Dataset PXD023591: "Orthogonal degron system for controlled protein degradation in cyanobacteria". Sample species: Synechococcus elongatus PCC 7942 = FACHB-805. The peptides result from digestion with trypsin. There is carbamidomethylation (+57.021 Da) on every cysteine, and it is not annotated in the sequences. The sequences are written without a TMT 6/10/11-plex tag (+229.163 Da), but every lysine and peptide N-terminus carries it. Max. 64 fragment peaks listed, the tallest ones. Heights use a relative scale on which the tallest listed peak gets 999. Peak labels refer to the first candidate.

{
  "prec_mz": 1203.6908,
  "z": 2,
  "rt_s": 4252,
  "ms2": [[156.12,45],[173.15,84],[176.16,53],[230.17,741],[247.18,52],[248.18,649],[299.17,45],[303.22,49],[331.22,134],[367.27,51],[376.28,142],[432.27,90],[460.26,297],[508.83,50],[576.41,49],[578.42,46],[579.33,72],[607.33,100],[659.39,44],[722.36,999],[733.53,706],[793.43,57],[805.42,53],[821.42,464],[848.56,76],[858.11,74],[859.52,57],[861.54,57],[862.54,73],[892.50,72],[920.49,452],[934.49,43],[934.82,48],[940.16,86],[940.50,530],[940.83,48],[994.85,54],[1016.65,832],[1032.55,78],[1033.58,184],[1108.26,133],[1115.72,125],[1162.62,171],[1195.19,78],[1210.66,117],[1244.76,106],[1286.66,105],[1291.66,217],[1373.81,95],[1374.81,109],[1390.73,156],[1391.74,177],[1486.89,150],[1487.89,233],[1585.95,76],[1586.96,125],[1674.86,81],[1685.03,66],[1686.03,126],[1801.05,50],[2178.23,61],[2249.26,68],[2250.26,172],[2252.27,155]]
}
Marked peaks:
mz,ion
376.28,y_1
733.53,y_2
848.56,y_3
1016.65,y_5
1115.72,y_6
1244.76,y_7
1373.81,y_8
1486.89,y_9
1585.95,y_10
1685.03,y_11
331.22,b_1
460.26,b_2
607.33,b_3
722.36,b_4
821.42,b_5
920.49,b_6
1033.58,b_7
1162.62,b_8
1291.66,b_9
1390.73,b_10
303.22,a_1
432.27,a_2
579.33,a_3
793.43,a_5
892.50,a_6
1195.19,precursor-NH3++
230.17,cleaved tag
1374.81,y_8 isotope
1391.74,b_10 isotope
1487.89,y_9 isotope
1586.96,y_10 isotope
1686.03,y_11 isotope
Candidates:
1. TEFDVVLEEVPADKK	almost certain
Monoisotopic mass: 2405.3662 Da; Mass error: +0.3 ppm; Cleavages seen: 13 of 14; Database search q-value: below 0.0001; From protein: Large ribosomal subunit protein bL12 (rplL, Q31QK6); Residues: 59-73; Organism: Synechococcus elongatus; Observed mass: 2405.367 Da; Order taken from the database: P11-A12